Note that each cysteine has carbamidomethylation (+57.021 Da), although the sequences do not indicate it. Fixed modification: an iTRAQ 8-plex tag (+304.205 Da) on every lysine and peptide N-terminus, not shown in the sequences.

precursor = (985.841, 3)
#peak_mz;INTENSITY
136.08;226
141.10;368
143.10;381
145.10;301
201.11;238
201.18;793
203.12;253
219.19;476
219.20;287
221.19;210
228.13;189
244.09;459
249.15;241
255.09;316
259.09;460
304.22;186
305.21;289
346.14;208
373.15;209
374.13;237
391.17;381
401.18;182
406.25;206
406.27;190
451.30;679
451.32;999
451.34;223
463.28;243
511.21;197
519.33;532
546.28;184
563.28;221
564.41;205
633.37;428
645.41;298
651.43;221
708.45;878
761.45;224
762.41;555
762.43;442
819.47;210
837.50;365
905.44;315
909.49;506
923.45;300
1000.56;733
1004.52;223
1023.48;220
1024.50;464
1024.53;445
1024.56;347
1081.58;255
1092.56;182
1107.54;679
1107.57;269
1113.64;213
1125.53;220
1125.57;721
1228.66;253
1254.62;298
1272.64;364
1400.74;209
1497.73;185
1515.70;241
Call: TINEFDTFQDVLDIYEGSLK
Match confidence: 0.99
Alternative assignments: none found
PTMs: only the fixed ones
Elemental formula: C120[13C]14H207N29[15N]2O43
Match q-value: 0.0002
Order taken from the database: I2-E4, Q9-L12
Peak identities: immonium Y = 136.08, b1 = 406.25, y1 = 451.32, y2 = 564.41, y3 = 651.43, y4 = 708.45, b4 = 762.43, y5-H2O = 819.47, y5 = 837.50, b5 = 909.49, y6 = 1000.56, b6 = 1024.53, b7-H2O = 1107.57, y7 = 1113.64, b7 = 1125.57, y8 = 1228.66, b8-H2O = 1254.62, b8 = 1272.64, b10-H2O = 1497.73

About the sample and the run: Sample: Arachis hypogaea. Recorded for this sample: run type: fraction series; material: shell; extract: high-pH reversed-phase peptide fraction; itraq channels: mixed treatment conditions. For digestion, trypsin was used. The instrument was TripleTOF 5600.